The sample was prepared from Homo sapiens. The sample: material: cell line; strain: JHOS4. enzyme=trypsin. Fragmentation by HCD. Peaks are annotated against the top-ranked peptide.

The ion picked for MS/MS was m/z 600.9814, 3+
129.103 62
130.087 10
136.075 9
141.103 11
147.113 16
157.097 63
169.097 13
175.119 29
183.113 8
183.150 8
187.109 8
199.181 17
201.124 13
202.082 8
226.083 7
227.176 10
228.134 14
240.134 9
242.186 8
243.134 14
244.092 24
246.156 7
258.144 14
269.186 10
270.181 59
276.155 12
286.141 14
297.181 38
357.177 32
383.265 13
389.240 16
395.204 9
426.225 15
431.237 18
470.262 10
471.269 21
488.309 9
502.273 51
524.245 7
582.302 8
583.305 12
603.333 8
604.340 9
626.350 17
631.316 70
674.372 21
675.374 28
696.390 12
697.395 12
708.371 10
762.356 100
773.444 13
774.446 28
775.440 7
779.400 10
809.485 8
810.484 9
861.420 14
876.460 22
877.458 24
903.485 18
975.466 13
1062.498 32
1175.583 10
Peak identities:
175.119 → y1 +R
246.156 → y2 +A
431.237 → y4 +NA
502.273 → y5 +A
631.316 → y6 +E
762.356 → y7 +M
861.420 → y8 +V
975.466 → y9 +N
1062.498 → y10 +S
1175.583 → y11 +L
157.097 → b1 +(carb)-L
270.181 → b2 +I
383.265 → b3 +I
626.350 → b5 +NE
129.103 → a1
242.186 → a2
183.113 → internal LS-18
199.181 → internal II-28
201.124 → internal LS
202.082 → internal SN
226.083 → internal NE-18
227.176 → internal II
228.134 → internal IN
243.134 → internal EL
244.092 → internal NE
357.177 → internal INE
470.262 → internal IINE
Ranked matches: {"(carb)-LIINELSNVMEANAAR": 0.99}
Molecular formula: C75H129N23O26S
Mass error: +1.3 ppm
Backbone bonds with an ion: 13 of 15
From protein: Importin-9 (IPO9, Q96P70)
Protein positions: 920-935
Species: Homo sapiens
Precursor neutral mass: 1799.922 Da
Residues whose order the peaks leave open: N4-E5, N13-A14